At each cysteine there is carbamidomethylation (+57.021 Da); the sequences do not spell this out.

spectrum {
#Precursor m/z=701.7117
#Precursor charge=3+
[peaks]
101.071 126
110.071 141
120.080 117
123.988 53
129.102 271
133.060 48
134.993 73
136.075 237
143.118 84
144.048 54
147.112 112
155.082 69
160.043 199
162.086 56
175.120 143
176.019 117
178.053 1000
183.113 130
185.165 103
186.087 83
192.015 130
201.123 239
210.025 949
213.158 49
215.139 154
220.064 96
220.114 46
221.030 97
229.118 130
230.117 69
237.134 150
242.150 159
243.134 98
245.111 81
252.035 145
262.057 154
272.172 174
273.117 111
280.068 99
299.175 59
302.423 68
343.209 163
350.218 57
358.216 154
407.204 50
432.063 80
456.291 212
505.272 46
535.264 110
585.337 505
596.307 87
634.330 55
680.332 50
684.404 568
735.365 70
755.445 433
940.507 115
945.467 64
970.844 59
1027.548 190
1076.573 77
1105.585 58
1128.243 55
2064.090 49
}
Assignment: LDPATHQVTLSGQAVELAPR - near certain
Modified residues: none | Chemical formula: C91H151N27O30 | Calculated monoisotopic mass: 2102.1120 Da | Precursor error: +0.6 ppm | Share of listed intensity explained: 37% | Bonds covered: 10 of 19 | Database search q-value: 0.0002 | Measured neutral mass: 2102.113 Da | Order not fixed by the main ion series: L1-D2, P3-L10, G12-Q13
Ions assigned: 684.404 [y6], 585.337 [y5], 755.445 [y7], 201.123 [a2], 456.291 [y4], 1027.548 [y10], 272.172 [y2], 343.209 [y3], 175.120 [y1], 110.071 [imm(H)], 229.118 [b2], 101.071 [imm(Q)], 940.507 [y9], 273.117 [int SGQ], 535.264 [int PATHQ], 1076.573 [b10], 945.467 [b9-18], 634.330 [int PATHQV], 407.204 [int PATH], 505.272 [y10-18(2+)]

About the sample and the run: For digestion, trypsin was used. Run on Orbitrap Fusion. Fragments with a clear isotope pattern were recalculated as singly charged ions.